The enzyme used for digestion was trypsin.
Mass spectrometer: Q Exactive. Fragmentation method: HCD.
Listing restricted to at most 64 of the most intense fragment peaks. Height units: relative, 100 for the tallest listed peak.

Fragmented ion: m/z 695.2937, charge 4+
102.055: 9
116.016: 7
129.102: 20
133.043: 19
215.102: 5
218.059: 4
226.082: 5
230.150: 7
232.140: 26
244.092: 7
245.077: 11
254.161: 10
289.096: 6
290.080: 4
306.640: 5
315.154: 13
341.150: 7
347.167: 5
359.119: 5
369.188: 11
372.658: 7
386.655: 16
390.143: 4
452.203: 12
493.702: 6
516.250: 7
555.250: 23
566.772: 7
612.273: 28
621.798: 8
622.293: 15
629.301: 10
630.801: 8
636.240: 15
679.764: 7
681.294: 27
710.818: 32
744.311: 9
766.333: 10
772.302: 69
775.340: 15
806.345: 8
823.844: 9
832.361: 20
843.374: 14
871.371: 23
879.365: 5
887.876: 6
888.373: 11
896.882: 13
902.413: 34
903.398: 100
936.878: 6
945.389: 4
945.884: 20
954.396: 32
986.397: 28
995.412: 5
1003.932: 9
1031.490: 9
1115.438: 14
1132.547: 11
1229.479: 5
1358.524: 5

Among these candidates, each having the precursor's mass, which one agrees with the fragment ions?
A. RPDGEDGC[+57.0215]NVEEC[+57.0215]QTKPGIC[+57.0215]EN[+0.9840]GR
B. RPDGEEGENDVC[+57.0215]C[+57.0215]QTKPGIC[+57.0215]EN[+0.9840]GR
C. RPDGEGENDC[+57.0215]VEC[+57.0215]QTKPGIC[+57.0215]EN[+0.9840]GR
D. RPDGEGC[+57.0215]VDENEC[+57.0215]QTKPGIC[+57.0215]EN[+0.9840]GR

(D)

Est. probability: 99%
Annotated peaks:
903.40	y8
772.30	b7
954.40	y16^2
710.82	y12^2
986.40	b9
612.27	b6
232.14	y2
555.25	b5
871.37	b8
832.36	y14^2
945.88	y16-NH3^2
133.04	immonium C(cam)
386.66	b7^2
622.29	y11-NH3^2
775.34	y13^2
636.24	y5
1115.44	b10
843.37	a8
896.88	y15^2
452.20	y8^2
888.37	y15-NH3^2
245.08	DE internal
369.19	b3
1132.55	y10
254.16	b2
766.33	y13-H2O^2
102.06	immonium E
823.84	y14-NH3^2
1031.49	y9
744.31	a7
1003.93	y17^2
630.80	y11^2
806.35	y7
621.80	y11-H2O^2
244.09	EN internal
566.77	y10^2
679.76	b12^2
516.25	y9^2
230.15	TK internal
493.70	b9^2
887.88	y15-H2O^2
289.10	C[+57.0215]Q internal
1229.48	b11
995.41	y17-NH3^2
226.08	EN-H2O internal
215.10	VD internal
347.17	y3
1358.52	b12
306.64	b6^2
359.12	DEN internal
390.14	C[+57.0215]QT internal
290.08	EC[+57.0215] internal
218.06	GC[+57.0215] internal
945.39	y16-H2O^2